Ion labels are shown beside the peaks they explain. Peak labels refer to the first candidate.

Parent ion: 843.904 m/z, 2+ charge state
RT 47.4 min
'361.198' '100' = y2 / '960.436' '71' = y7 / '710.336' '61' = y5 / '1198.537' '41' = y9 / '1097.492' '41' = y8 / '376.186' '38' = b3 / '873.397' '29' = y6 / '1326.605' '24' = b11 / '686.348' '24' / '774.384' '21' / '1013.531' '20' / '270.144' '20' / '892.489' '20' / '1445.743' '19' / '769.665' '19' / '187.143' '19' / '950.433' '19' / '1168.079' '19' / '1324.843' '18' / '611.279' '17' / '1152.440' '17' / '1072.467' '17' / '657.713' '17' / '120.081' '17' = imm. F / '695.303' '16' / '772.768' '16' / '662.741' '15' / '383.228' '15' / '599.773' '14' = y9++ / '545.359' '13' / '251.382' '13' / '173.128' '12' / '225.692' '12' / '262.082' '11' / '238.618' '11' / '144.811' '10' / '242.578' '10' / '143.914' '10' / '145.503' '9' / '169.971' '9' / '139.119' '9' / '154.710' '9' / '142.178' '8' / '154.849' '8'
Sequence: LDFITHSYPHDWR
Probability: 99%
Elemental formula: C79H107N21O21; Matched intensity: 46%; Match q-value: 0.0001; Precursor neutral mass: 1685.793 Da; Residues whose order the peaks leave open: L1-F3, P9-D11, W12-R13

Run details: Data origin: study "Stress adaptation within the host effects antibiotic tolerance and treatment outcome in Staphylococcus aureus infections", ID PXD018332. Sample organism: Staphylococcus aureus. Insoluble protein fraction digested with trypsin by microwave-assisted digestion (60°C, 30 min), dried, dissolved in 0.1% formic acid; nanoAcquity UPLC coupled to Q Exactive, HCD fragmentation. Sample conditions: extract: insoluble protein fraction, trypsin digest. The protease used was trypsin. The instrument used was Q Exactive.